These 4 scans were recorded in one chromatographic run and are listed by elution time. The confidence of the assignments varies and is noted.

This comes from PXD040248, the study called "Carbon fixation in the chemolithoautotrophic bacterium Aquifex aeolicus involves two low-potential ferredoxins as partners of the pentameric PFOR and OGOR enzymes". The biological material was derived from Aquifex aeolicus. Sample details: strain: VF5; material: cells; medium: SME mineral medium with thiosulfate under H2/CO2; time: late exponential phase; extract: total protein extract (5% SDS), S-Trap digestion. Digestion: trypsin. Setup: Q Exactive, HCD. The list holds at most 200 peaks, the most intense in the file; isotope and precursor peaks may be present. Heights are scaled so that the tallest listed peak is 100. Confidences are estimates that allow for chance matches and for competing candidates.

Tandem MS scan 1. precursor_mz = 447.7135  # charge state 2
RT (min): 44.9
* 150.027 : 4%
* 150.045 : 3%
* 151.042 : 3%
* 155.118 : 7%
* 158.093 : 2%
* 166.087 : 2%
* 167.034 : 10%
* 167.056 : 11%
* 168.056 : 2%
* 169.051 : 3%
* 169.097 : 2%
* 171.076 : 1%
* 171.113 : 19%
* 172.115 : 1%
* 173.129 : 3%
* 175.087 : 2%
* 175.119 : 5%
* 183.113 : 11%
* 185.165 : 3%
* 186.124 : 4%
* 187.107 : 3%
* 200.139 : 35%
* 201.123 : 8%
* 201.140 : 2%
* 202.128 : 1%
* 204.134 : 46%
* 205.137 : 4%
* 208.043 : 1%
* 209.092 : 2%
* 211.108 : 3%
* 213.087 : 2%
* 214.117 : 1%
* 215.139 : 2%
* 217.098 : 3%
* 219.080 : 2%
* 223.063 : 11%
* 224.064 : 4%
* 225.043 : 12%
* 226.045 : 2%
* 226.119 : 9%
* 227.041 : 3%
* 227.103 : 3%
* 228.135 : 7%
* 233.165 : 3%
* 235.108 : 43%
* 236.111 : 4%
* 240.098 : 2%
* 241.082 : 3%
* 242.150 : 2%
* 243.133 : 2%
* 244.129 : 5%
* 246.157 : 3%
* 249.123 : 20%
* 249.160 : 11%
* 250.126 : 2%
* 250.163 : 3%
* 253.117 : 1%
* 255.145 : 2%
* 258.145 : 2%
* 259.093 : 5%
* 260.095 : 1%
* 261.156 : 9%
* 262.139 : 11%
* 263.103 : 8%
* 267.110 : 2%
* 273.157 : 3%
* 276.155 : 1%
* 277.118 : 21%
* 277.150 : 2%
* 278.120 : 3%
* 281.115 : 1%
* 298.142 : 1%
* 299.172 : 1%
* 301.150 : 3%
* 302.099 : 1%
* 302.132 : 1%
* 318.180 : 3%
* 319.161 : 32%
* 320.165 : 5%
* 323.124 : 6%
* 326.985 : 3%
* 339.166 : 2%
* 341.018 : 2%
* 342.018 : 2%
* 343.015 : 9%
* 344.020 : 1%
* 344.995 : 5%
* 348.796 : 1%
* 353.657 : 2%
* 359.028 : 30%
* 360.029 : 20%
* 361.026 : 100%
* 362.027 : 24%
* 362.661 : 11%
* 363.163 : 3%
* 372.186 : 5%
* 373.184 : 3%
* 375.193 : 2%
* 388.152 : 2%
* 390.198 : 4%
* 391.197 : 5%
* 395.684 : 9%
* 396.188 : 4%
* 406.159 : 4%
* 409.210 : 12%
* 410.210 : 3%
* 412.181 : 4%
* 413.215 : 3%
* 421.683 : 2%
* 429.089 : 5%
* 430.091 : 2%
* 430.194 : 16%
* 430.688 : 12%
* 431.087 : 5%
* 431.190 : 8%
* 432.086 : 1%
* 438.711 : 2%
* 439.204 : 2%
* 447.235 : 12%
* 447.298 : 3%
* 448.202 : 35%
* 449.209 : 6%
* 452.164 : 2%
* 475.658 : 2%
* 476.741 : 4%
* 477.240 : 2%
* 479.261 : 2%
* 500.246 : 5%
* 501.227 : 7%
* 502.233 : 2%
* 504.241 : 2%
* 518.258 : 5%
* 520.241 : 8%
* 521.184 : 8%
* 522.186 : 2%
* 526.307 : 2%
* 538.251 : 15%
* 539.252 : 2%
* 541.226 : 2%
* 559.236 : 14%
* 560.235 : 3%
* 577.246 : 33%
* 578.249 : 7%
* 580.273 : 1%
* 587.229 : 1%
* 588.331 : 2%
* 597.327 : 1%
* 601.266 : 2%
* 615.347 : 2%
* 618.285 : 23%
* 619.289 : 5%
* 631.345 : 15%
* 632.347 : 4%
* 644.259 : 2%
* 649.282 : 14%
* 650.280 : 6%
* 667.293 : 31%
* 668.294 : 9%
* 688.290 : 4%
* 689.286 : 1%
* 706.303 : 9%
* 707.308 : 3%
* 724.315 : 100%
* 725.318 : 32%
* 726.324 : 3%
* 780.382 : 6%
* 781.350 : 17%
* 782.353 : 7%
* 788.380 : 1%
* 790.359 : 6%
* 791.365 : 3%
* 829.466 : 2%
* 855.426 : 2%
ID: NLYEELN
Estimated confidence: tentative, 60%
Identified fragments: 667.293 -> y5; 780.382 -> y6; 228.135 -> b2; 391.197 -> b3; 520.241 -> b4; 649.282 -> b5; 211.108 -> b2-NH3; 373.184 -> b3-H2O; 200.139 -> a2; 438.711 -> parent-H2O^2; 439.204 -> parent-NH3^2; 650.280 -> b5 13C; 668.294 -> y5 13C

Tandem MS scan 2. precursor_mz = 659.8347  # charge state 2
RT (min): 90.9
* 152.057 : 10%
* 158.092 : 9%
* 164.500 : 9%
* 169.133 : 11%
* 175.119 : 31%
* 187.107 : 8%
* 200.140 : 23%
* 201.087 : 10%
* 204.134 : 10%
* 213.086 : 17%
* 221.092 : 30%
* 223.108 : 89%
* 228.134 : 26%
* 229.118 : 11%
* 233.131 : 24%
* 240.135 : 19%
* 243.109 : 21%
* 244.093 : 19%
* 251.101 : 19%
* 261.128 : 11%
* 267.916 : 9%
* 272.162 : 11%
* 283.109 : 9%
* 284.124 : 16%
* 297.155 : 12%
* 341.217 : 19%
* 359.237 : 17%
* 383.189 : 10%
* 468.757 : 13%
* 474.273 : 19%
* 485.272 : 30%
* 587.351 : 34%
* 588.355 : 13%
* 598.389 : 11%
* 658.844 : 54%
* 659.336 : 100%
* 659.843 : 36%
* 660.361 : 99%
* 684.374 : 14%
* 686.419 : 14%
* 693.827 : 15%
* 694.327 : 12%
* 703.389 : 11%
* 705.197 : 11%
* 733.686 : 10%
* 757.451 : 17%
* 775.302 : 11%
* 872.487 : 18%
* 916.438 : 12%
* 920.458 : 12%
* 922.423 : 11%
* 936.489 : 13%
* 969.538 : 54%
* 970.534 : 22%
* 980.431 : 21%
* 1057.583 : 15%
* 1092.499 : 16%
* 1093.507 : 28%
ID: YGEPDAVIN[Deamidated]AIR
Estimated confidence: firm, 98%
Theoretical neutral mass: 1317.6565 Da
Precursor error: -1.2 ppm
Order not shown by the fragments: Y1-G2, A10-I11
Identified fragments: 175.119 -> y1; 359.237 -> y3; 474.273 -> y4; 587.351 -> y5; 686.419 -> y6; 757.451 -> y7; 872.487 -> y8; 969.538 -> y9; 485.272 -> y9^2; 221.092 -> b2; 158.092 -> y1-NH3; 284.124 -> internal GEP; 588.355 -> y5 13C; 970.534 -> y9 13C

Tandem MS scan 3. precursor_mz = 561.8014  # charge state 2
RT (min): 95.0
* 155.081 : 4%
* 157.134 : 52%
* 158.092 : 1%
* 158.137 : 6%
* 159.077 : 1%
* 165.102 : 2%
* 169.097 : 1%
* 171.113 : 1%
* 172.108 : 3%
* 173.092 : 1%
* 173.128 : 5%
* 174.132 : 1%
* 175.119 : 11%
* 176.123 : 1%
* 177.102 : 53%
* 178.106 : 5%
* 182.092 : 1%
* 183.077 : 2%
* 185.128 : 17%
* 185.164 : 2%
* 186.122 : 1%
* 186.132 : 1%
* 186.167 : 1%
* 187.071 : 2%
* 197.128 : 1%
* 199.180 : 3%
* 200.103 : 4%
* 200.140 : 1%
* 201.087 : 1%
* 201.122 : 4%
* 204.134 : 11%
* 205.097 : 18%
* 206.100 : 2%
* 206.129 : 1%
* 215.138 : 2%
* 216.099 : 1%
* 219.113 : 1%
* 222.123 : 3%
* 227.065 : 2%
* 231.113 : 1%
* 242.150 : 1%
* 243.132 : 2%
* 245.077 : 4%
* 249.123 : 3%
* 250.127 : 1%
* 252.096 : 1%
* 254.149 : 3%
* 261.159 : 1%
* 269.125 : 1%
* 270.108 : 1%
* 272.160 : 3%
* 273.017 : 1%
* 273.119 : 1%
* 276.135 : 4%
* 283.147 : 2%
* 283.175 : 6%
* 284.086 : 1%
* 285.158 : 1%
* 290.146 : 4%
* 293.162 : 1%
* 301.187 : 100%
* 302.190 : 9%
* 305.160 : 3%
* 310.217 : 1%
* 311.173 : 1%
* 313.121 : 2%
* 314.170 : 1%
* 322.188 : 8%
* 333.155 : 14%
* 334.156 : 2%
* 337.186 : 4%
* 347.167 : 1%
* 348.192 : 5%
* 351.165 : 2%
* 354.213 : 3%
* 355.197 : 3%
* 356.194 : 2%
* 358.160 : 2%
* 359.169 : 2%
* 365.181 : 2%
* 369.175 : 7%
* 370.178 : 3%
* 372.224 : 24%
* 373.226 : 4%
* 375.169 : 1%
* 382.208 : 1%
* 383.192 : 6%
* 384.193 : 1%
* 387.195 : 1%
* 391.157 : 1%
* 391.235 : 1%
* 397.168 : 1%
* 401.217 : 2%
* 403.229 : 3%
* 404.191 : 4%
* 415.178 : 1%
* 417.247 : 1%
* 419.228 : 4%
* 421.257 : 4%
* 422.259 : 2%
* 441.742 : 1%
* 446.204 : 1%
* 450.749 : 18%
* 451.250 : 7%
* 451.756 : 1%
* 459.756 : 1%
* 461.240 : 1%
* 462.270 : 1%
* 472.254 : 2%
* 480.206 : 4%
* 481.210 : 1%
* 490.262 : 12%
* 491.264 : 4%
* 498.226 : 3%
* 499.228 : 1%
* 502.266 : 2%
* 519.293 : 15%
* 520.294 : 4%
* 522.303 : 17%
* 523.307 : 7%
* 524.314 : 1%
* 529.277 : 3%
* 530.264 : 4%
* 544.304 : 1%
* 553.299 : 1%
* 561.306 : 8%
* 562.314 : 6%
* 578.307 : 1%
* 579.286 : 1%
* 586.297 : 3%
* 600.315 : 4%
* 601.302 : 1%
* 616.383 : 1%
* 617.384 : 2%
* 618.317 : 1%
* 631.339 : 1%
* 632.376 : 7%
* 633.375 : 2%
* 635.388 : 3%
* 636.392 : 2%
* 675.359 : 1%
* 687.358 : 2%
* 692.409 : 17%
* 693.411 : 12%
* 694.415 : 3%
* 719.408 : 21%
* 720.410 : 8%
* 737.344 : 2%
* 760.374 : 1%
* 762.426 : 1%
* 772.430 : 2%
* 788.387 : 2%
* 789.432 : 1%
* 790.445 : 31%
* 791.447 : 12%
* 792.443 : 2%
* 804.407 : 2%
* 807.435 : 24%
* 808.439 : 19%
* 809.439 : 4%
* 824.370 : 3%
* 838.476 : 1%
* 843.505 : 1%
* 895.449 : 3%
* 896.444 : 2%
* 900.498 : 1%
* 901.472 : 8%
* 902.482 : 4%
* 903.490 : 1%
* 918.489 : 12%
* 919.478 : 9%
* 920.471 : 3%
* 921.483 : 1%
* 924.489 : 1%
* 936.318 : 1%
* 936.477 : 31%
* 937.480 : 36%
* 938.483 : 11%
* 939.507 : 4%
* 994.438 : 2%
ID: GFQASLFAPGK
Estimated confidence: firm, 99%
Theoretical neutral mass: 1121.5869 Da
Precursor error: +1.2 ppm
Peptide ends: one end was not made by the enzyme
Order not shown by the fragments: G1-F2, G10-K11
Identified fragments: 204.134 -> y2; 301.187 -> y3; 372.224 -> y4; 519.293 -> y5; 632.376 -> y6; 719.408 -> y7; 790.445 -> y8; 459.756 -> y9^2; 205.097 -> b2; 333.155 -> b3; 404.191 -> b4; 186.122 -> y2-H2O; 283.175 -> y3-H2O; 354.213 -> y4-H2O; 355.197 -> y4-NH3; 502.266 -> y5-NH3; 772.430 -> y8-H2O; 900.498 -> y9-H2O; 450.749 -> y9-H2O^2; 586.297 -> b6-H2O; 804.407 -> b8-H2O; 177.102 -> a2; 305.160 -> a3; 155.081 -> internal PG; 159.077 -> internal AS; 169.097 -> internal AP; 172.108 -> internal QA-CO; 173.128 -> internal SL-CO; 200.103 -> internal QA; 201.122 -> internal SL; 219.113 -> internal FA; 254.149 -> internal ASL-H2O; 261.159 -> internal LF; 272.160 -> internal ASL; 276.135 -> internal FQ; 348.192 -> internal SLF; 419.228 -> internal ASLF; 174.132 -> internal SL-CO 13C; 178.106 -> a2 13C; 206.100 -> b2 13C; 302.190 -> y3 13C; 334.156 -> b3 13C; 373.226 -> y4 13C; 451.250 -> y9-H2O^2 13C; 451.756 -> y9-H2O^2 13C2; 520.294 -> y5 13C; 633.375 -> y6 13C; 720.410 -> y7 13C; 791.447 -> y8 13C

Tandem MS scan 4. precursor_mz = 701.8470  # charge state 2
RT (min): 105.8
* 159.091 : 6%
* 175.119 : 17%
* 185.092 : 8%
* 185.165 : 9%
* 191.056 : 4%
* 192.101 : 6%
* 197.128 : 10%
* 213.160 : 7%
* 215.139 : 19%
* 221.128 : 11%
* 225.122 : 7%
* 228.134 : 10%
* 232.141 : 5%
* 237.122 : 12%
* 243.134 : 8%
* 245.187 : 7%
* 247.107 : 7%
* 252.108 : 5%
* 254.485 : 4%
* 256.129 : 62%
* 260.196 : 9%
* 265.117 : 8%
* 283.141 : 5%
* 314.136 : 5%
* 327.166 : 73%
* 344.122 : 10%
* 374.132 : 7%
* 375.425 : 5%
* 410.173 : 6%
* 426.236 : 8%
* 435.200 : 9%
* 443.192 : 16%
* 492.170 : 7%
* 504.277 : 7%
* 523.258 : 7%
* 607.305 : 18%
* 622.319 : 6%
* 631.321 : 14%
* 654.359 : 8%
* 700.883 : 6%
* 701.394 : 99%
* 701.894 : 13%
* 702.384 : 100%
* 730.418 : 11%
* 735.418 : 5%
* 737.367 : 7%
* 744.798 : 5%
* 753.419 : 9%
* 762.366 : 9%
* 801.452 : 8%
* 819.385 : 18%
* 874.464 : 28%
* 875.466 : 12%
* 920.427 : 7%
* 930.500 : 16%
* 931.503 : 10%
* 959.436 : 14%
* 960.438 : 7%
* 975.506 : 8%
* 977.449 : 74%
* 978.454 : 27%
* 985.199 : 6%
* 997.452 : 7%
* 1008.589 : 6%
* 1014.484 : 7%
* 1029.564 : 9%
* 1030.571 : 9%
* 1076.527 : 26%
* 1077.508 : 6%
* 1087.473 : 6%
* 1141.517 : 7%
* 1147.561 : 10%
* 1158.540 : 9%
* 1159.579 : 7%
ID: [Formyl]-VGAAVGTGEETLDR
Estimated confidence: good, 90%
Theoretical neutral mass: 1401.6736 Da
Precursor error: +4.2 ppm
Order not shown by the fragments: V1-G2, T11-D13
Identified fragments: 175.119 -> y1; 504.277 -> y4; 762.366 -> y6; 819.385 -> y7; 920.427 -> y8; 977.449 -> y9; 1076.527 -> y10; 1147.561 -> y11; 185.092 -> b2; 256.129 -> b3; 327.166 -> b4; 426.236 -> b5; 959.436 -> y9-H2O; 228.134 -> a3; 197.128 -> internal TL-H2O; 215.139 -> internal TL; 960.438 -> y9-H2O 13C; 978.454 -> y9 13C